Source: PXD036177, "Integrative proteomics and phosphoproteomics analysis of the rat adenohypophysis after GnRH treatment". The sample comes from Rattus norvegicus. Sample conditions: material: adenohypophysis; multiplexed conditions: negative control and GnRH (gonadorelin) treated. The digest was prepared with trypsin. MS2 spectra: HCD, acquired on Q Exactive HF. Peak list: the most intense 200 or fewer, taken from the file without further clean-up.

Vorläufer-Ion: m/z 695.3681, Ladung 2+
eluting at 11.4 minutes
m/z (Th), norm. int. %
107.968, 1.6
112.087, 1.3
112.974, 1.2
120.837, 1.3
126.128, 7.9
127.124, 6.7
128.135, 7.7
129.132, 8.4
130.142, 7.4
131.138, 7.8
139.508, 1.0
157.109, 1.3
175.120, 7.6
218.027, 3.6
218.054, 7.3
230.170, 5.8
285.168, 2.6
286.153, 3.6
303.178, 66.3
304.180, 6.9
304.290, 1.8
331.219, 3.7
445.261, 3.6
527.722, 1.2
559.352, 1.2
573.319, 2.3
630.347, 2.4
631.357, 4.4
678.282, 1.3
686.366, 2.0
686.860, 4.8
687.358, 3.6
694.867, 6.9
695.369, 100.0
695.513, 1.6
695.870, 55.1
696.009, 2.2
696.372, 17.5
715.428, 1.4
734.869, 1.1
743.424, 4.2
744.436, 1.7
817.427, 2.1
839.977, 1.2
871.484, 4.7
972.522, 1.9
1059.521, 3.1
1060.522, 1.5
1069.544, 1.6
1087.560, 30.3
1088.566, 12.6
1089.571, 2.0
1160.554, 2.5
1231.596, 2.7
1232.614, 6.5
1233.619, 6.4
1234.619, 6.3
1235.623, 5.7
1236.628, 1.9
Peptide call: (+229.16)-TNQGLQTDQR, 0.99
Precursor mass error: +0.4 ppm
Backbone bonds with an ion: 9 of 9
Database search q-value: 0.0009
Protein: Complement C3 (C3, P01026)
Location: 647-656
Residues the ladder does not order: none
Peaks accounted for:
imm(R-NH3) 112.087
reporter 126.128
reporter 127.124
reporter 128.135
reporter 129.132
reporter 130.142
reporter 131.138
y(1)-H2O+ 157.109
y(1)+ 175.120
intact tag 230.170
y(2)-H2O+ 285.168
y(2)-NH3+ 286.153
y(2)+ 303.178
y(2)+ iso1 304.180
b(1)+ 331.219
b(2)+ 445.261
b(3)+ 573.319
b(4)+ 630.347
p-H2O++ 686.366
p-NH3++ 686.860
p-NH3++ iso1 687.358
p++ 695.369
p++ iso1 695.870
p++ iso2 696.372
a(5)+ 715.428
b(5)+ 743.424
y(7)+ 817.427
b(6)+ 871.484
b(7)+ 972.522
y(9)+ 1059.521
y(9)+ iso1 1060.522
b(8)-H2O+ 1069.544
b(8)+ 1087.560
b(8)+ iso1 1088.566
b(8)+ iso2 1089.571